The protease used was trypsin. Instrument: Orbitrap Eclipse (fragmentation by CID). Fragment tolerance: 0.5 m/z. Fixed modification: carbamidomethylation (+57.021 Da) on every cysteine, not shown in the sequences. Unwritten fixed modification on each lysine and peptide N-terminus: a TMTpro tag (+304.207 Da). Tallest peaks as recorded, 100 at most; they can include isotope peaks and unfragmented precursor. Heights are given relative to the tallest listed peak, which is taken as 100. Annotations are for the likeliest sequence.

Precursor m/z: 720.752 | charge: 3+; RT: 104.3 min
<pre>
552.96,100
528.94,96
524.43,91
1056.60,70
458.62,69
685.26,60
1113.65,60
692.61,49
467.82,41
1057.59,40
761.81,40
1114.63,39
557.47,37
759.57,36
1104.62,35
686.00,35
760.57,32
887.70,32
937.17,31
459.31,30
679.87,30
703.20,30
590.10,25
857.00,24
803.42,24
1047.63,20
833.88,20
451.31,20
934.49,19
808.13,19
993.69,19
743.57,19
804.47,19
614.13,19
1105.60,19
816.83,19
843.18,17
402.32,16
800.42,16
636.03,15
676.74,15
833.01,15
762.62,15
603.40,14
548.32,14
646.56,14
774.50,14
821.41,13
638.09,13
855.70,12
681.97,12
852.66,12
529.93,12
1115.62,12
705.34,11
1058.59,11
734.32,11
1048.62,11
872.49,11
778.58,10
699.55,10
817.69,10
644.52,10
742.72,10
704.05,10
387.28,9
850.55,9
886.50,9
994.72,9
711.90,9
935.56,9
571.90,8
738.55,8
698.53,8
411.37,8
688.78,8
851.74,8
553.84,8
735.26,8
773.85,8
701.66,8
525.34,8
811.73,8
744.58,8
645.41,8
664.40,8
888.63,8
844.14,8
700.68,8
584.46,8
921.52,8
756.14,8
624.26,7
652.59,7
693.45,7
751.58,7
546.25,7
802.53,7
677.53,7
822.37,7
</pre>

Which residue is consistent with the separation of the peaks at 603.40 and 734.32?
The match is methionine (M): gap 130.92, residue mass 131.04.

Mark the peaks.
y10^2 (528.94), y10 (1056.60), y11 (1113.65), b11-H2O^2 (692.61), y10 13C (1057.59), y11 13C (1114.63), y5 (557.47), y7 (759.57), b8 (1104.62), b15^2 (887.70), b16^2 (937.17), b7 (1047.63), b6 (934.49), b17^2 (993.69), y12^2 (614.13), b8 13C (1105.60), b3 (603.40), b5 (821.41), b4 (734.32), b7 13C (1048.62), y8 (872.49), y6 (644.52), y3 (387.28), b6 13C (935.56), b11^2 (701.66), b13^2 (802.53), b5 13C (822.37)

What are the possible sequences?
1. ANLMSLLGPSIDSVAVLR, confident, 99%

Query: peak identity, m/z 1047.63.
The ion b7 gives the peak at m/z 1047.63; it corresponds to the first 7 residues (ANLMSLL), charge 1+.